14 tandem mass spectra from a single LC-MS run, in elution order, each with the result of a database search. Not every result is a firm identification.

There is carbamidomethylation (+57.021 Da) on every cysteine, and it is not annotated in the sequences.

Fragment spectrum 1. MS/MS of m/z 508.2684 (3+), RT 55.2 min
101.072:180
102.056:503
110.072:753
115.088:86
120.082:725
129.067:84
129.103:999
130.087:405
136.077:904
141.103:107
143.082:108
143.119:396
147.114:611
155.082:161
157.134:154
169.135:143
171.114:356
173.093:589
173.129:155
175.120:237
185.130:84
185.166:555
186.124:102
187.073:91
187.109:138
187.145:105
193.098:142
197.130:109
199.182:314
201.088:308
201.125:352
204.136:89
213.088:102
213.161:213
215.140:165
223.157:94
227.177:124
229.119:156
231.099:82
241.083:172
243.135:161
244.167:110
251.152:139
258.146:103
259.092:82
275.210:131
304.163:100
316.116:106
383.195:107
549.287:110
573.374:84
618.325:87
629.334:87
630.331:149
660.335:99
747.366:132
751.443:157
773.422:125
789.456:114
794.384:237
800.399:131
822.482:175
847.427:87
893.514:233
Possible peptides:
#1 AEEEGIAAAEYIKK via the M+1 peak (confidence 0.90)
Peak labels: 102.056 imm E | 129.103 y(1)-H2O | 130.087 y(1)-NH3 | 136.077 imm Y | 147.114 y(1) | 173.093 a(2) | 201.088 b(2) | 275.210 y(2) | 316.116 int(EEG) | 751.443 y(6) | 822.482 y(7) | 893.514 y(8)

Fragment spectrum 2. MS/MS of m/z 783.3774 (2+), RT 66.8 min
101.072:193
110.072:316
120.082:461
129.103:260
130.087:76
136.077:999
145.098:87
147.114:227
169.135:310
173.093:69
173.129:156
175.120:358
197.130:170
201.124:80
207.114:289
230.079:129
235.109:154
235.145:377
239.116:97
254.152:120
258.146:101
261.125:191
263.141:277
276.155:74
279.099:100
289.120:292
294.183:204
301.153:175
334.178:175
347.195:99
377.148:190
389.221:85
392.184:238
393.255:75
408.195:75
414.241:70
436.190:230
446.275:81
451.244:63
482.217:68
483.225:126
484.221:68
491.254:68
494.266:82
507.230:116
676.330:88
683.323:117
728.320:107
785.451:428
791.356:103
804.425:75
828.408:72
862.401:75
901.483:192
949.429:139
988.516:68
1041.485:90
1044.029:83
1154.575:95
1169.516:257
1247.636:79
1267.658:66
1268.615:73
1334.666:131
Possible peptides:
#1 SIPVGYSAN[+0.9840]DDSAIR (confidence 0.99)
Peak labels: 136.077 imm Y | 173.129 a(2) | 175.120 y(1) | 201.124 b(2) | 254.152 int(PVG) | 446.275 y(4) | 676.330 y(6) | 683.323 y(13)(2+) | 791.356 y(7) | 862.401 y(8) | 949.429 y(9) | 1169.516 y(11)

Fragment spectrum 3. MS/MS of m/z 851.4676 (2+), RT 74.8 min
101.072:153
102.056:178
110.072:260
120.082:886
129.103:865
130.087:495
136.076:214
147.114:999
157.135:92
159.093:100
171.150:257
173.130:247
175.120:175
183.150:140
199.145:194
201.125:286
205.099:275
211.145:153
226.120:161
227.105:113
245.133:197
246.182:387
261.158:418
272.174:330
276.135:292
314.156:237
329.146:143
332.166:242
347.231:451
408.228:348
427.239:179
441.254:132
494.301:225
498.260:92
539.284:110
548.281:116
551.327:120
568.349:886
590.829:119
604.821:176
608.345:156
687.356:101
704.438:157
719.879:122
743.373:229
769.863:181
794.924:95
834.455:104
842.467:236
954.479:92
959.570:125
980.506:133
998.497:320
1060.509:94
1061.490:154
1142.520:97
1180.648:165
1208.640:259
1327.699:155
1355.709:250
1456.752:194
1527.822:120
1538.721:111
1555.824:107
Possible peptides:
#1 ISEEQRPGTPLFTVK (confidence 0.99)
Peak labels: 101.072 imm Q | 102.056 imm E | 120.082 imm F | 129.103 y(1)-H2O | 130.087 y(1)-NH3 | 147.114 y(1) | 173.130 a(2) | 183.150 int(PL-CO) | 201.125 b(2) | 211.145 int(PL) | 246.182 y(2) | 347.231 y(3) | 494.301 y(4) | 548.281 b(10)(2+) | 604.821 b(11)(2+) | 704.438 y(6) | 719.879 b(13)-H2O(2+) | 743.373 b(6) | 794.924 y(14)(2+) | 842.467 parent-H2O(2+) | 959.570 y(9) | 998.497 b(9) | 1180.648 a(11) | 1208.640 b(11) | 1355.709 b(12) | 1456.752 b(13) | 1527.822 a(14) | 1555.824 b(14)

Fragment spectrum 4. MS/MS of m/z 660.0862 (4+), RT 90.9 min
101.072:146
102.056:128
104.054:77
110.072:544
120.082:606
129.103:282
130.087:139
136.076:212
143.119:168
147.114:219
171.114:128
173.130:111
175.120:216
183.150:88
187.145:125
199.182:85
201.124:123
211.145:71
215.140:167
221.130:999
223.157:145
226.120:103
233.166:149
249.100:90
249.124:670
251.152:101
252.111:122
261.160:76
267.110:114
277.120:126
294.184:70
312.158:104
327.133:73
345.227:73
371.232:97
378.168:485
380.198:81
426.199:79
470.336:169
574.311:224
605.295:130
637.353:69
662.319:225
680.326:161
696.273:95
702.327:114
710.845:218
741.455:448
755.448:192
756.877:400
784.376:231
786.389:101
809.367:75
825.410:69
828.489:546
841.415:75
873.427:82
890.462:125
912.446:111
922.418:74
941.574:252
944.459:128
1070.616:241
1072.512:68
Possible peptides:
#1 QNTVIADTLIFPNHQASPDHVYR via the M+1 peak (confidence 0.45)
#2 QN[+0.9840]TVIADTLIFPNHQASPDHVYR (confidence 0.30)
#3 Q[+0.9840]NTVIADTLIFPNHQASPDHVYR (confidence 0.15)
Peak labels for the first candidate: 101.072 a(1) | 110.072 imm H | 120.082 imm F | 136.076 imm Y | 175.120 y(1) | 327.133 b(3)-NH3 | 426.199 b(4)-NH3 | 574.311 y(4) | 605.295 y(10)(2+) | 662.319 y(11)(2+) | 702.327 y(12)-NH3(2+) | 710.845 y(12)(2+) | 784.376 y(13)(2+) | 786.389 y(6) | 825.410 b(8)-H2O | 873.427 y(7) | 944.459 y(8) | 1072.512 y(9)

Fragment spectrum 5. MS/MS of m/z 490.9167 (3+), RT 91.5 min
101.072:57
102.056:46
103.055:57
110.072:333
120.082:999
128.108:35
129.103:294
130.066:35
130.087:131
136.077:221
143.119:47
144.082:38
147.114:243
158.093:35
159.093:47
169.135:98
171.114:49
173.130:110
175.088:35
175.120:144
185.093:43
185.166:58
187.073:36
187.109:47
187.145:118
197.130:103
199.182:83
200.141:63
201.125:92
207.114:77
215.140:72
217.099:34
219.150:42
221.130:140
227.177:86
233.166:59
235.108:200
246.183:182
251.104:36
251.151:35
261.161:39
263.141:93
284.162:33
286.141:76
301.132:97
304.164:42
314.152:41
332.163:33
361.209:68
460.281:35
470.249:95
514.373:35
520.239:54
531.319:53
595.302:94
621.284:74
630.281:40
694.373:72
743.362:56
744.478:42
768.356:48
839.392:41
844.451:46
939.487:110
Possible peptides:
#1 VTPSFVAFTSEER via the M+1 peak (confidence 0.95)
Peak labels: 102.056 imm E | 120.082 imm F | 158.093 y(1)-NH3 | 173.130 a(2) | 175.120 y(1) | 201.125 b(2) | 286.141 int(TPS) | 304.164 y(2) | 314.152 int(PSF-H2O) | 332.163 int(PSF) | 520.239 y(4) | 621.284 y(5) | 768.356 y(6) | 839.392 y(7)

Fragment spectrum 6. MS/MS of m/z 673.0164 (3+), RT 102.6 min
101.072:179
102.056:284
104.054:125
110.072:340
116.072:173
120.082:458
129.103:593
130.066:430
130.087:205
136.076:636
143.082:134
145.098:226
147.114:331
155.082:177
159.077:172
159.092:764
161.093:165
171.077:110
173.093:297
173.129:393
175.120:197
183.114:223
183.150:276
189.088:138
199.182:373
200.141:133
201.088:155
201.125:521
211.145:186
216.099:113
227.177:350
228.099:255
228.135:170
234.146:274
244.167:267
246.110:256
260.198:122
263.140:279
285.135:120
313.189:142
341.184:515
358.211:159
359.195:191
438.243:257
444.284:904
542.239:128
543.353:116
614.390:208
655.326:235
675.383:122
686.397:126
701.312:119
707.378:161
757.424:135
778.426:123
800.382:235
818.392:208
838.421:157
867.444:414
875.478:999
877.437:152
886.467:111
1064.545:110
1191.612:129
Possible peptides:
#1 DKDDVQVWTTDVAVPISK via the M+1 peak (confidence 0.90)
Peak labels: 101.072 imm Q | 129.103 y(1)-H2O | 130.087 y(1)-NH3 | 147.114 y(1) | 159.092 imm W | 171.077 b(3)-H2O(2+) | 234.146 y(2) | 444.284 y(4) | 543.353 y(5) | 614.390 y(6) | 701.312 b(6) | 800.382 b(7)
Looks chimeric with: CPGQVIYLEAEATNINPK, 3+, precursor 673.01. Ions: 244.167 y(2) | 358.211 y(3) | 542.239 b(5) | 655.326 b(6) | 757.424 y(7) | 818.392 b(7) | 886.467 y(8)

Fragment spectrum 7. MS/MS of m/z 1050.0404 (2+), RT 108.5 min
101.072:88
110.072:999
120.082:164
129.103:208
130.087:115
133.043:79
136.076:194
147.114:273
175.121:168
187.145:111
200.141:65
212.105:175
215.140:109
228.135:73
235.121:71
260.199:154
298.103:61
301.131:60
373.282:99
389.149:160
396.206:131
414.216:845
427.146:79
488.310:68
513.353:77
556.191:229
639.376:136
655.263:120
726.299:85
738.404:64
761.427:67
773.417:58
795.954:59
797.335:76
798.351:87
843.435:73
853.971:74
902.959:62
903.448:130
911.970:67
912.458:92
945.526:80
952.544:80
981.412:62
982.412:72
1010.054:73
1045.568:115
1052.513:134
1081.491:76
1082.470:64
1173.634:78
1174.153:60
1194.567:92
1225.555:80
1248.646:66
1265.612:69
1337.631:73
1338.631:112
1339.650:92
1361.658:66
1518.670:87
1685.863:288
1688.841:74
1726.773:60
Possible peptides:
#1 IYHPNINSN[+0.9840]GNICLDILK (confidence 0.85)
#2 IYHPNIN[+0.9840]SNGNICLDILK (confidence 0.10)
Peak labels for the first candidate: 110.072 imm H | 129.103 y(1)-H2O | 130.087 y(1)-NH3 | 133.043 imm C(cam) | 136.076 imm Y | 147.114 y(1) | 200.141 int(NI-CO) | 212.105 int(PN) | 228.135 int(NI) | 235.121 int(HP) | 260.199 y(2) | 301.131 int(YH) | 373.282 y(3) | 389.149 int(CLD) | 396.206 b(3)-H2O | 414.216 b(3) | 488.310 y(4) | 738.404 b(6) | 761.427 y(6) | 843.435 y(15)(2+) | 902.959 y(16)-H2O(2+) | 903.448 y(16)-NH3(2+) | 911.970 y(16)(2+) | 1045.568 y(9) | 1225.555 b(11) | 1685.863 y(15)

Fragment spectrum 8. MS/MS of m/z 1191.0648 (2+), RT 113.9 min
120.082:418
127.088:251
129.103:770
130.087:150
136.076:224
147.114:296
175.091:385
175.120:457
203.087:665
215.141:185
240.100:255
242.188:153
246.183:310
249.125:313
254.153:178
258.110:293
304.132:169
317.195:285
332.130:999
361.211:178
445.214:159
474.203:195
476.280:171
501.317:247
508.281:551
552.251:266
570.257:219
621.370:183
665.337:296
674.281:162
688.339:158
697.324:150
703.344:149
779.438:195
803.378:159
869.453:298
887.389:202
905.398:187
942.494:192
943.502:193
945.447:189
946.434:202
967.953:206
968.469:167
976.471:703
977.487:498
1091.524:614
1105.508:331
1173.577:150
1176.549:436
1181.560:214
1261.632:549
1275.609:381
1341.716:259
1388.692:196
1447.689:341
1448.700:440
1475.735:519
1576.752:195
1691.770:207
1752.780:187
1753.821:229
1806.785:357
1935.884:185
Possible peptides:
#1 AMEIKDDEWAVDMSQEAIAAR via the M+2 peak (confidence 0.99)
Peak labels: 175.091 a(2) | 175.120 y(1) | 203.087 b(2) | 304.132 a(3) | 317.195 y(3) | 332.130 b(3) | 445.214 b(4) | 501.317 y(5) | 688.339 b(6) | 967.953 y(17)(2+) | 1091.524 y(10) | 1173.577 y(11)-NH3 | 1181.560 parent-NH3(2+) | 1261.632 y(12) | 1576.752 y(14) | 1691.770 y(15) | 1806.785 y(16)

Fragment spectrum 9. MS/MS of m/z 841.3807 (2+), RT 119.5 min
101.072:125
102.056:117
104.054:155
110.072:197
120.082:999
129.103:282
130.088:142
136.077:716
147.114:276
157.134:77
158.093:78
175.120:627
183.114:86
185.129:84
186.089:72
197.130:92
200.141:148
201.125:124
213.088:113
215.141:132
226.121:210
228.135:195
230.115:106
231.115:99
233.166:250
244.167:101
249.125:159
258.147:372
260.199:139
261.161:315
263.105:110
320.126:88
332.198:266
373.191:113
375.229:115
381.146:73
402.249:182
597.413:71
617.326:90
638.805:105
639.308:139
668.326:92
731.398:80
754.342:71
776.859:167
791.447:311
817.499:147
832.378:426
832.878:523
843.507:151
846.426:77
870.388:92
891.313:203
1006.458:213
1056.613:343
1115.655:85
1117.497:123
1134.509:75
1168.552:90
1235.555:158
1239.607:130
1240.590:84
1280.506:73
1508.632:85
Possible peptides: not identified

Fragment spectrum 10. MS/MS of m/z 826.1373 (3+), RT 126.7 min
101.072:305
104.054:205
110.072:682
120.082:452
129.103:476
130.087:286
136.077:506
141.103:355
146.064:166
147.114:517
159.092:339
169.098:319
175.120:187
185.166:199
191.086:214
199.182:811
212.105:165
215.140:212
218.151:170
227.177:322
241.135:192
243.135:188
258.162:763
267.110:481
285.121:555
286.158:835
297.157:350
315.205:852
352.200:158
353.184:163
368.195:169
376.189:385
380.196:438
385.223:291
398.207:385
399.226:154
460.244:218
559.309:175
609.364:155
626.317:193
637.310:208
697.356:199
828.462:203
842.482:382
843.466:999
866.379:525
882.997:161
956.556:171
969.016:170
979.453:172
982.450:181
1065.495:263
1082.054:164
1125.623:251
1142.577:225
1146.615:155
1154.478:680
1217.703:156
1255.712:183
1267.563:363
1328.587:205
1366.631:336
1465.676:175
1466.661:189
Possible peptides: none found

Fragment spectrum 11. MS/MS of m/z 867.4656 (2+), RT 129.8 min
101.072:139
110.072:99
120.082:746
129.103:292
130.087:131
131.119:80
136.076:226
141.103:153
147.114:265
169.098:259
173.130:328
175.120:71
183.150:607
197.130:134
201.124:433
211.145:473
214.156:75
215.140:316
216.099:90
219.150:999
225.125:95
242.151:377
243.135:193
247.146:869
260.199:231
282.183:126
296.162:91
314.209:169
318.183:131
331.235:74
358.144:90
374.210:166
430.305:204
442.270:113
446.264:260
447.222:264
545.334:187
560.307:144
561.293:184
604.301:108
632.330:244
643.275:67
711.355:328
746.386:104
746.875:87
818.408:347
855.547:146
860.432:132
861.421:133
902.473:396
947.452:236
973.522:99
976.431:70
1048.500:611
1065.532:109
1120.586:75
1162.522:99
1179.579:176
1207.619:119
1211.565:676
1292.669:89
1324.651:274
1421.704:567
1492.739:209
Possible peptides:
#1 SLLQINYPMEN[+0.9840]GIIK (confidence 0.99)
Peak labels: 101.072 imm Q | 129.103 y(1)-H2O | 130.087 y(1)-NH3 | 136.076 imm Y | 147.114 y(1) | 173.130 a(2) | 201.124 b(2) | 260.199 y(2) | 314.209 b(3) | 358.144 int(PME) | 430.305 y(4) | 442.270 b(4) | 545.334 y(5) | 643.275 int(PMEN[+0.9840]GI) | 902.473 y(8) | 1048.500 y(9)-NH3 | 1065.532 y(9) | 1179.579 y(10) | 1292.669 y(11)

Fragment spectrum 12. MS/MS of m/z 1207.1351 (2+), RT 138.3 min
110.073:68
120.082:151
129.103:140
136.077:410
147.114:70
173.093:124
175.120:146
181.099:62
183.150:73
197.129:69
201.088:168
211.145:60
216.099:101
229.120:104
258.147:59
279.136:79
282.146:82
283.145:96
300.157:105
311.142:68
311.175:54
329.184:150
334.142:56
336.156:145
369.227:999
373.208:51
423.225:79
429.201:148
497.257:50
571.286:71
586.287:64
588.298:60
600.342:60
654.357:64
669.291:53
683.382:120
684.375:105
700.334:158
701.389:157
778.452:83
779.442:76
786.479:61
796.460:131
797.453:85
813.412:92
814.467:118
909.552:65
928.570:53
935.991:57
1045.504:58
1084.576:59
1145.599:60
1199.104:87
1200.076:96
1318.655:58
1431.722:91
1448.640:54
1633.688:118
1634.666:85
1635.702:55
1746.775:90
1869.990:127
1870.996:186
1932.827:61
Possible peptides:
#1 EAVELPLTQGDLYSQIGIDPPR via the M+2 peak (confidence 0.90)
Peak labels: 136.077 imm Y | 173.093 a(2) | 175.120 y(1) | 201.088 b(2) | 282.146 b(3)-H2O | 300.157 b(3) | 311.175 int(SQI-H2O) | 329.184 int(SQI) | 369.227 y(3) | 423.225 int(IDPP) | 429.201 b(4) | 654.357 y(6) | 1145.599 y(10) | 1869.990 y(17) | 1870.996 y(17) isotope

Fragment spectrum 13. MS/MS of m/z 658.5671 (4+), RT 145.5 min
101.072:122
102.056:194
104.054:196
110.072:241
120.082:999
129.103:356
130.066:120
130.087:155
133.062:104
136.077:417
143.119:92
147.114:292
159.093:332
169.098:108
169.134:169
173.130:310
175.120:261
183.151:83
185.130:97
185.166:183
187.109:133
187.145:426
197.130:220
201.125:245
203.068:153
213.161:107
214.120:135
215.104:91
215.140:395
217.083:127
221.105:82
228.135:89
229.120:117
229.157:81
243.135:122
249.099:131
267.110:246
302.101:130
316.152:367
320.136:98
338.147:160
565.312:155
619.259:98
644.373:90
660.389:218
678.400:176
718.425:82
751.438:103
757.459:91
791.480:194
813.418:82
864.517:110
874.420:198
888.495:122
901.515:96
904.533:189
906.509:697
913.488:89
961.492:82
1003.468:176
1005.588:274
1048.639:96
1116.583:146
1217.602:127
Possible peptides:
#1 TDTTYPAGFMDVITLEATNEHFR via the M+2 peak (confidence 0.60)
Peak labels: 102.056 imm E | 104.054 imm M | 110.072 imm H | 120.082 imm F | 136.077 imm Y | 175.120 y(1) | 217.083 b(2) | 619.259 int(PAGFMD) | 874.420 y(7) | 1003.468 y(8) | 1217.602 y(10)

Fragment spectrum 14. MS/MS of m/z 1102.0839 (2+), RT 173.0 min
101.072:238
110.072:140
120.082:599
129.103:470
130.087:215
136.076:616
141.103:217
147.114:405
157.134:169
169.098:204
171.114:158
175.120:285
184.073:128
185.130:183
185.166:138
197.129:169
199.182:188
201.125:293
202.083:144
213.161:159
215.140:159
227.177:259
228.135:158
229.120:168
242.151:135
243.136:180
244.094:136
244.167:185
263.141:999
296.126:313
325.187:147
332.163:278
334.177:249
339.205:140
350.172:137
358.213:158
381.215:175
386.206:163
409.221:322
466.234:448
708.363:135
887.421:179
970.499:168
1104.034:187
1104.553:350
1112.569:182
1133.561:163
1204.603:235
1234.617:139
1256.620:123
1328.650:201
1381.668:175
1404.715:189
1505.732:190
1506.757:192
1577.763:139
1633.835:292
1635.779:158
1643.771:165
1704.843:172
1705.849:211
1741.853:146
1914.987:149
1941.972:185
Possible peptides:
#1 LASGGLAGATSLAFVYSLDYAR (confidence 0.90)
Peak labels: 120.082 imm F | 136.076 imm Y | 157.134 a(2) | 175.120 y(1) | 184.073 int(SGG-H2O) | 185.130 b(2) | 202.083 int(SGG) | 228.135 int(GGL) | 242.151 int(GLA) | 244.167 a(3) | 332.163 int(VYS-H2O) | 350.172 int(VYS) | 386.206 b(5) | 409.221 y(3) | 887.421 y(7) | 1133.561 y(9) | 1204.603 y(10) | 1404.715 y(12) | 1633.835 y(15) | 1704.843 y(16) | 1705.849 y(16) isotope | 1914.987 y(19)-NH3

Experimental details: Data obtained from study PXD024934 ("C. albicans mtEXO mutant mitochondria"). The sample was sourced from Candida albicans. The enzyme used for digestion was trypsin. Run on LTQ Orbitrap Elite, fragmented with HCD.